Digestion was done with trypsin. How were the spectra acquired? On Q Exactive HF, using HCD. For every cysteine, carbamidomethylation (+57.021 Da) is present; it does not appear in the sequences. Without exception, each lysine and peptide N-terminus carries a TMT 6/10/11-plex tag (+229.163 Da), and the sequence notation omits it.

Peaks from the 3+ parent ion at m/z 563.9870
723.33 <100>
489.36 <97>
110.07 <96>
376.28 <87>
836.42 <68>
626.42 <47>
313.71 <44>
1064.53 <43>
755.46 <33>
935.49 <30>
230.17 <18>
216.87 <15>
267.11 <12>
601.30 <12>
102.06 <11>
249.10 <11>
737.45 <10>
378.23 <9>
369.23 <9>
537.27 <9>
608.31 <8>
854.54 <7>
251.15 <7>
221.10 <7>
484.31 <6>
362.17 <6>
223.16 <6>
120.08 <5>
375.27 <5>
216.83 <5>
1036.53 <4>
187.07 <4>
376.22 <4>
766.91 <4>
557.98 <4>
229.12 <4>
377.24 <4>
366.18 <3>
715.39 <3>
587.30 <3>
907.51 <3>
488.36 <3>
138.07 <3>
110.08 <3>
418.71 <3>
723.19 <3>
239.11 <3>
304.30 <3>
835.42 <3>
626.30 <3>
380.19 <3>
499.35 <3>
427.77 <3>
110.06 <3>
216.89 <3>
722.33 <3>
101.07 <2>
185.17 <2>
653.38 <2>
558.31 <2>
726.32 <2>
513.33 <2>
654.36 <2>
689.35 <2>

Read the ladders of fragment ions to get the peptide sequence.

At charge 3+, a precursor m/z of 563.9870 gives a neutral mass of 1688.939 Da.

From a start of water plus a proton (19.018), the y ions read from the C-terminal end:
y1 376.28: +357.26 = K(+229.16)
y2 489.36: +113.08 = L/I
y3 626.42: +137.06 = H
y4 755.46: +129.04 = E
y5 854.54: +99.08 = V
Gap from the last y ion to MH+: 835.41 = an unresolved gap

b series, read from the N-terminus, starting from a proton (1.007):
b1 377.24: +376.23 = F with the terminal +229.16
b2 537.27: +160.03 = C(+57.02)
b3 608.31: +71.04 = A
b4 723.33: +115.02 = D
b5 836.42: +113.09 = L/I
b6 935.49: +99.07 = V
b7 1064.53: +129.04 = E
Delta (MH+ - H2O - last b): 607.41 = an unresolved gap

FCADLVEHLK, calculated mass 1688.933 Da, is the peptide that was matched. The ladders do not distinguish L from I.

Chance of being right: 99%
Explained peaks: imm(E) at 102.06, imm(H) at 110.07, imm(F) at 120.08, int(AD) at 187.07, int(HL-CO) at 223.16, int(DL) at 229.12, whole tag at 230.17, int(EH-CO) at 239.11, int(EH-H2O) at 249.10, int(HL) at 251.15, int(EH) at 267.11, y3²⁺ at 313.71, int(VEH) at 366.18, y4-H2O²⁺ at 369.23, y1 at 376.28, b1 at 377.24, y4²⁺ at 378.23, y5²⁺ at 427.77, y6²⁺ at 484.31, y2 at 489.36, b2 at 537.27, prec-H2O³⁺ at 557.98, prec-NH3³⁺ at 558.31, b8²⁺ at 601.30, b3 at 608.31, y3 at 626.42, b4 at 723.33, y4-H2O at 737.45, y4 at 755.46, b5 at 836.42, y5 at 854.54, b6 at 935.49, a7 at 1036.53, b7 at 1064.53